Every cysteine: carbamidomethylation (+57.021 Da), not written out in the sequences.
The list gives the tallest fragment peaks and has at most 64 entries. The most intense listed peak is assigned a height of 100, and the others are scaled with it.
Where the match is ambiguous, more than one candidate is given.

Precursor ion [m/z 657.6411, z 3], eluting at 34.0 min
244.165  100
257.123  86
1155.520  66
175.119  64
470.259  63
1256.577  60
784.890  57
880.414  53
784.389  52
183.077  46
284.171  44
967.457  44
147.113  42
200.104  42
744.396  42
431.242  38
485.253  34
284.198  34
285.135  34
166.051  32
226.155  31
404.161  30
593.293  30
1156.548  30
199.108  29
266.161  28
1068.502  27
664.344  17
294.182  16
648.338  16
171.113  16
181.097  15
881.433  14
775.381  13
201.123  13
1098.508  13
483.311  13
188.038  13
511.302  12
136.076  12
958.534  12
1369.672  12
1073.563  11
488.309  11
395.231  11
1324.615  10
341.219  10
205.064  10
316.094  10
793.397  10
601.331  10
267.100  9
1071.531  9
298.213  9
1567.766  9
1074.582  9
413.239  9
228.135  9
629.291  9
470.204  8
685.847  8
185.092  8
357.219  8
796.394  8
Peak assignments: 147.113 (y1), 171.113 (internal PT-CO), 181.097 (internal PT-H2O), 183.077 (b2-NH3), 199.108 (internal PT), 200.104 (b2), 205.064 (internal GM(ox)), 226.155 (y2-H2O), 244.165 (y2), 257.123 (b3), 404.161 (b4), 413.239 (internal PTLT), 470.259 (y4), 664.344 (y6), 775.381 (y7-H2O), 784.389 (y15++), 784.890 (y15++ isotope), 793.397 (y7), 880.414 (y8), 967.457 (y9), 1068.502 (y10), 1155.520 (y11), 1256.577 (y12), 1369.672 (y13), 1567.766 (y15)
Candidates:
  AQGM(ox)PTLTSTSSEGHPEPK [firm]
Mods: oxidation on M4
Calculated monoisotopic mass: 1969.9051 Da
Error: -1.9 ppm
Bond coverage: 14 of 18
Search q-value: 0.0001
Protein match: Neurocan core protein (Ncan, P55066)
Location: 859-877
Species: Mus musculus
Observed mass: 1969.901 Da
Stretches of unproven order: A1-Q2, P5-T6, G14-H15, P16-E17

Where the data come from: Sample origin: Mus musculus. Recorded for this sample: material: whole brain; genotype: wild type (Grb2 fl/fl control). The proteins underwent trypsin digestion. MS instrument: Q Exactive Plus | fragmentation: HCD.